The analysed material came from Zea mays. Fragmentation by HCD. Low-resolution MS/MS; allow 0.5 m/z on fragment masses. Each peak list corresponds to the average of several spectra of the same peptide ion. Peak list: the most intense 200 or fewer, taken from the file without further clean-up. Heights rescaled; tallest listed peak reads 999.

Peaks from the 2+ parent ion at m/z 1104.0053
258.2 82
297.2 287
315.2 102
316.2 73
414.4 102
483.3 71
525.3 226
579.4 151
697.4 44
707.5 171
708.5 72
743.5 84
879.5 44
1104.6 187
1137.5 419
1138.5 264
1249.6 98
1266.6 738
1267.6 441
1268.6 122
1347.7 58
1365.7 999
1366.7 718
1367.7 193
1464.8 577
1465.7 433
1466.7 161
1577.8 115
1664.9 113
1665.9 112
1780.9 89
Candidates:
#1 EQGLDSLVVEDGSNWSMGQR	0.90
Monoisotopic mass: 2205.9961 Da; Intensity explained: 80%; Bonds covered: 8 of 19; Residues whose order the peaks leave open: E1-Q2, L4-D5, D11-R20
Explained peaks: 258.2 b2, 297.2 b3-H2O, 315.2 b3, 525.3 b5-H2O, 743.5 b7, 1137.5 y10, 1138.5 y10 13C, 1249.6 y11-NH3, 1266.6 y11, 1267.6 y11 13C, 1347.7 y12-H2O, 1365.7 y12, 1366.7 y12 13C, 1464.8 y13, 1465.7 y13 13C, 1577.8 y14, 1664.9 y15, 1665.9 y15 13C